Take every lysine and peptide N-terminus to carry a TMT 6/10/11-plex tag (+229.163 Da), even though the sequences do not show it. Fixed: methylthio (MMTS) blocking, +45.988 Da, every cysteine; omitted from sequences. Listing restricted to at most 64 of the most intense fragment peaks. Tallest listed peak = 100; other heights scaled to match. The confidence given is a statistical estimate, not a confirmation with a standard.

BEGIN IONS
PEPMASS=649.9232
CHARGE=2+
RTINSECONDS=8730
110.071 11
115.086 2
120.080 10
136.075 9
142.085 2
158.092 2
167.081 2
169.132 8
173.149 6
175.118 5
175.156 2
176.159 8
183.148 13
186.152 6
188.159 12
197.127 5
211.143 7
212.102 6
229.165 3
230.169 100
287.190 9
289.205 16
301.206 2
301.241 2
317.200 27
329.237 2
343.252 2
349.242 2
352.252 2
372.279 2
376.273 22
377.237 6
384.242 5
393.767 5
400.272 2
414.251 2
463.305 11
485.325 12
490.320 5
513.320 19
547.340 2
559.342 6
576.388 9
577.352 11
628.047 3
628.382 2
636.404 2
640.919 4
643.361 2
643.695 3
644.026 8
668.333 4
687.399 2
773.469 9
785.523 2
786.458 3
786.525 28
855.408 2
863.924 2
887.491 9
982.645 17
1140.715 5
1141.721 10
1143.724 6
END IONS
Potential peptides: {"SPVPLLSK": "very high"}
Modifications: only the fixed ones
Elemental formula: C55[13C]8H109N11[15N]2O15
Protein match: A-kinase anchor protein 6 (Akap6, Q9WVC7)
Species: Rattus norvegicus
Stretches of unproven order: P4-L5
Ions assigned:
m/z 376.27: y1
m/z 463.31: y2
m/z 576.39: y3
m/z 786.53: y5
m/z 393.77: y5 2+
m/z 982.65: y7
m/z 317.20: b1
m/z 414.25: b2
m/z 513.32: b3
m/z 289.21: a1
m/z 485.33: a3
m/z 640.92: precursor-H2O 2+
m/z 230.17: tag ion

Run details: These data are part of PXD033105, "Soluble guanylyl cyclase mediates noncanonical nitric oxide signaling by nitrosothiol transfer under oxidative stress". Species in the dataset: Mus musculus and Rattus norvegicus. The enzyme used for digestion was trypsin. The instrument used was Q Exactive HF.